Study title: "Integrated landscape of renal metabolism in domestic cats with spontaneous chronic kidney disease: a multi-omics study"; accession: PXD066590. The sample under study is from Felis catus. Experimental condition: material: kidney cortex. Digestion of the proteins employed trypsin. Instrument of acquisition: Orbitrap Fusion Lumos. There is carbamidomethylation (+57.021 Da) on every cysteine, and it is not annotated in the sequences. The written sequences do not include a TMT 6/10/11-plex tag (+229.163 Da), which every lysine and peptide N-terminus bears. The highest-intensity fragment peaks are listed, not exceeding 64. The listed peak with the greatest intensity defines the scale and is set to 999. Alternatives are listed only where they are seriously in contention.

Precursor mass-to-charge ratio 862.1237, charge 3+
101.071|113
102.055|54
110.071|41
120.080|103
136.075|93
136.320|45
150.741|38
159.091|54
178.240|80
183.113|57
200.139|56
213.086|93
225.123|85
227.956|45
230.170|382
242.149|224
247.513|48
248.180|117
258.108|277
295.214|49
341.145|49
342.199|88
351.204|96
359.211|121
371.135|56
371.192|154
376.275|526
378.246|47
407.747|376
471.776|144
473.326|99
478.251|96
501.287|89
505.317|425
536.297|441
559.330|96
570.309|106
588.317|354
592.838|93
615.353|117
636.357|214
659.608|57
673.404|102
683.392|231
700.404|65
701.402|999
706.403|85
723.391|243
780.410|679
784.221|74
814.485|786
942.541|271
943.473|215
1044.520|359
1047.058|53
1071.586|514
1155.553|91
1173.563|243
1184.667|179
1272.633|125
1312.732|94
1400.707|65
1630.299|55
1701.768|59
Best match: EAASILQELQVETYGSMEK 99%
Precursor error: -0.6 ppm | Matched intensity: 72% | Backbone bonds with an ion: 17 of 18 | Protein match: PCI domain-containing protein (PSMD12, A0ABI8A307) | Residues: 243-261 | Species: Felis catus | Residues the ladder does not order: none
Peak assignments: immonium Q = 101.071, immonium E = 102.055, immonium Y = 136.075, cleaved tag = 230.170, int LQ = 242.149, int QE = 258.108, b1 = 359.211, int LQE = 371.192, y1 = 376.275, b3 = 501.287, y2 = 505.317, b4-H2O = 570.309, b4 = 588.317, y3 = 636.357, a5 = 673.404, b5-H2O = 683.392, b5 = 701.402, y4 = 723.391, y5 = 780.410, b6 = 814.485, b7 = 942.541, y6 = 943.473, y7 = 1044.520, b8 = 1071.586, y8-H2O = 1155.553, y8 = 1173.563, b9 = 1184.667, y9 = 1272.633, b10 = 1312.732